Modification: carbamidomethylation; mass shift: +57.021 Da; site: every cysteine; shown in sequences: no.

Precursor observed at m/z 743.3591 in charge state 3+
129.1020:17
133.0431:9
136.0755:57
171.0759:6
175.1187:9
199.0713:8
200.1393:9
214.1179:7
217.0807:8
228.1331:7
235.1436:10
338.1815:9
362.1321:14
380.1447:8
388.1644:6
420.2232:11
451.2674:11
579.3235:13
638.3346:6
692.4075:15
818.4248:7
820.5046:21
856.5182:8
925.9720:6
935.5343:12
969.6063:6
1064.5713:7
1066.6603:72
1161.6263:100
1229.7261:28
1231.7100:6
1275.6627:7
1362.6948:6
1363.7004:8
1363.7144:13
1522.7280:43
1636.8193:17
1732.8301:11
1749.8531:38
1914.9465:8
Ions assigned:
175.12	y1
338.18	y2
451.27	y3
579.32	y4
692.41	y5
820.50	y6
935.53	y7
1064.57	y8
1161.63	y9
1275.66	y10
638.33	y10^2
1362.69	y11
1522.73	y12
1749.85	y14
217.08	b2
380.14	b3
1732.83	y14-17
199.07	b2-18
362.13	b3-18
200.14	internal NL-28
214.12	internal VN
228.13	internal NL
388.16	internal NLC
133.04	imm C(cam)
136.08	imm Y
1363.70	y11 isotope
Sequences that fit: {"ESYVNLCSNPEDKLQIYR": 0.99}
Formula: C96H150N26O33S
Theoretical neutral mass: 2227.0579 Da
Precursor error: -1.1 ppm
Intensity explained: 68%
Cleavages seen: 15 of 17

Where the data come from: Conditions of this sample: material: cells. The proteins underwent trypsin digestion. These spectra were measured on Orbitrap Fusion Lumos.